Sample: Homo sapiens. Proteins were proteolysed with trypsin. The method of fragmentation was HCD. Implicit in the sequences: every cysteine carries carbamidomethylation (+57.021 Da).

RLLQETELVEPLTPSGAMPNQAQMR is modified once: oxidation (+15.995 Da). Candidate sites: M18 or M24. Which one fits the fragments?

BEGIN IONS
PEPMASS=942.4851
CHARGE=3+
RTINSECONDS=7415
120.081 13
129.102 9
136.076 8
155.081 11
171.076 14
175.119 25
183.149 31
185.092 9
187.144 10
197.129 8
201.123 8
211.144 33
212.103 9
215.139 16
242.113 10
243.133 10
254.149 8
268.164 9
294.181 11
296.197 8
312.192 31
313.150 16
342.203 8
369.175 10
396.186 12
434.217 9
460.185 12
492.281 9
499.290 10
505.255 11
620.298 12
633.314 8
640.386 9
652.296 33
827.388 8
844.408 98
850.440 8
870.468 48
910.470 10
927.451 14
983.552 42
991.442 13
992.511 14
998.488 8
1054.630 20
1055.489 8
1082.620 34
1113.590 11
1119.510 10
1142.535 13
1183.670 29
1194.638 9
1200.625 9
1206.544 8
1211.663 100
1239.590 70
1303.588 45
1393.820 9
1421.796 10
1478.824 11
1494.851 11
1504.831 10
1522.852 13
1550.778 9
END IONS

y3 at 434.217, y4 at 505.255 and y7 at 844.408: consistent with M18, not with M24. The modification resides on M18; written in full, RLLQETELVEPLTPSGAM[Oxidation]PNQAQMR.

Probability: 99%
Peak assignments: 1211.663 -> b10, 844.408 -> y7, 1239.590 -> y12-CH4SO, 870.468 -> b7, 1303.588 -> y12, 983.552 -> b8, 1082.620 -> b9, 211.144 -> int PL, 652.296 -> y12^2+, 312.192 -> int PLT, 183.149 -> int PL-CO, 1183.670 -> a10, 175.119 -> y1, 1054.630 -> a9, 215.139 -> int LT, 313.150 -> int PSGA, 927.451 -> y8-CH4SO, 1522.852 -> b13, 1142.535 -> y11-CH4SO, 991.442 -> y8, 620.298 -> y12-CH4SO^2+, 460.185 -> int PSGAM[Oxidation], 294.181 -> int PLT-H2O, 505.255 -> y4, 1494.851 -> a13, 1119.510 -> y10, 242.113 -> int PSG, 1421.796 -> b12, 243.133 -> int EL, 187.144 -> int LT-CO, 1504.831 -> b13-H2O, 492.281 -> b8^2+, 212.103 -> int PN, 185.092 -> int PS, 1194.638 -> b10-NH3, 1550.778 -> y15-CH4SO, 434.217 -> y3, 633.314 -> y5, 998.488 -> y9-CH4SO, 827.388 -> y7-NH3, 342.203 -> int ELV, 1206.544 -> y11, 197.129 -> int LT-H2O